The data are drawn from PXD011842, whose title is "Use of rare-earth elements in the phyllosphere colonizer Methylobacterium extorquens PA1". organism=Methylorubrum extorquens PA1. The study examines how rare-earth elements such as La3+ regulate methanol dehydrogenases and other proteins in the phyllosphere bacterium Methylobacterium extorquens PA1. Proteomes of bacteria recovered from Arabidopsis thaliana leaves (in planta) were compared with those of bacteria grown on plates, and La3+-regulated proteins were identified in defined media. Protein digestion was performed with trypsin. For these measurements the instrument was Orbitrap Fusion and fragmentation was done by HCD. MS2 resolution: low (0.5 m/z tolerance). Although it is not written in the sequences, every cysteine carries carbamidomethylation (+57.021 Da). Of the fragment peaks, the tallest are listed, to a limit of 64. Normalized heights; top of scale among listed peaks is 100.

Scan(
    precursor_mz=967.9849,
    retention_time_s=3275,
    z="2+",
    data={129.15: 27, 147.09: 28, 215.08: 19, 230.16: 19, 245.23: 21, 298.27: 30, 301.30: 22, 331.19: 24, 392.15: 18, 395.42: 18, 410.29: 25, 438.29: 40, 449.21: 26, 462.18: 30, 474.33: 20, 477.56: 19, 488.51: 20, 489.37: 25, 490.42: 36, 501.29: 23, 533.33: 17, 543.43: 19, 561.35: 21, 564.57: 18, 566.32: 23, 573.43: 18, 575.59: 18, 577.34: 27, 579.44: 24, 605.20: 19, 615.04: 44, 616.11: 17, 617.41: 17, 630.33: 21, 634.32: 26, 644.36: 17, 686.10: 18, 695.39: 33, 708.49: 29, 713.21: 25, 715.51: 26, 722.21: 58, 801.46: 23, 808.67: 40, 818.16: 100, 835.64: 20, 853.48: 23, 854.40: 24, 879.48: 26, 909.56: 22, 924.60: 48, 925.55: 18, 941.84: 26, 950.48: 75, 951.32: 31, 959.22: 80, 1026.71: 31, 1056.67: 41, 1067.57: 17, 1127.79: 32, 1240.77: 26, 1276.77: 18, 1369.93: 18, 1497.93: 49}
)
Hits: {"SAAAHGAELAFTYQGEALK": "99%"}
Elemental formula: C86H131N23O28; Monoisotopic mass: 1933.9534 Da; Error: +1.0 ppm; Cleavages seen: 12 of 18; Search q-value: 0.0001; Species: Methylorubrum extorquens; Observed mass: 1933.955 Da
Fragment assignments: 818.16 [y15^2+], 959.22 [parent-18^2+], 1497.93 [y14], 924.60 [y18^2+], 1056.67 [y9], 438.29 [b5], 808.67 [y7], 695.39 [b8], 1127.79 [y10], 1026.71 [b11], 147.09 [y1], 129.15 [y1-18], 879.48 [b10], 1240.77 [y11], 410.29 [a5], 331.19 [y3], 566.32 [b7], 301.30 [b4], 909.56 [y8], 230.16 [b3], 477.56 [b6-18], 1369.93 [y12], 564.57 [y10^2+ or b12^2+]